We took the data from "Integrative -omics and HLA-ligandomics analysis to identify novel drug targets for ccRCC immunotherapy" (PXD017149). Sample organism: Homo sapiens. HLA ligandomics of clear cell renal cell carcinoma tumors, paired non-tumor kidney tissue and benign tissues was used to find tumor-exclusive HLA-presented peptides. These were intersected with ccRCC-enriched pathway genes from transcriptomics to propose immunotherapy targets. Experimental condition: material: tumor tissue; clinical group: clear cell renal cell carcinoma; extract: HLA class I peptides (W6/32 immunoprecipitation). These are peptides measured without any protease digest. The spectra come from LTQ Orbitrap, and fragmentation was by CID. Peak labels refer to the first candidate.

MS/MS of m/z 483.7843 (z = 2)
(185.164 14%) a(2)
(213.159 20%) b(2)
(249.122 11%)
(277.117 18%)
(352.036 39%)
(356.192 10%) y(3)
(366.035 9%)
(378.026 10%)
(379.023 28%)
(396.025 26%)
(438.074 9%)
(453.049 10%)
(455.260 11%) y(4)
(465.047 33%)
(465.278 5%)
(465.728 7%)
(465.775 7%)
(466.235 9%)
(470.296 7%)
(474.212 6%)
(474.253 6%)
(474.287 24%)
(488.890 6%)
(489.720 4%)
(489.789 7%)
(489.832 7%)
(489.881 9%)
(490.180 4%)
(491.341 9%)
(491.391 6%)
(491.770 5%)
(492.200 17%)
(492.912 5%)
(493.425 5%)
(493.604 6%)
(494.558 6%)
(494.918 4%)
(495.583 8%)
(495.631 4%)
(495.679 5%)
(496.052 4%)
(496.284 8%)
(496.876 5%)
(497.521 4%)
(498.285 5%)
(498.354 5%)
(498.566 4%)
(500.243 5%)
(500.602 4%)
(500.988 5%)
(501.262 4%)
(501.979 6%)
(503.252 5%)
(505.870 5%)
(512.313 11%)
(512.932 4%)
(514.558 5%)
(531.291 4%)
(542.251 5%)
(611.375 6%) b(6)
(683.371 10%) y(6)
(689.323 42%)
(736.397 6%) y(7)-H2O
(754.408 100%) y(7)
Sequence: LVADLVHTV (very strong, 99%)
PTMs: none | Explained intensity: 25% | Bond coverage: 4 of 8 | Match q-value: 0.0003 | From protein: Folliculin-interacting protein 2 (FNIP2, Q9P278) | Protein's organism: Homo sapiens | Neutral mass: 965.554 Da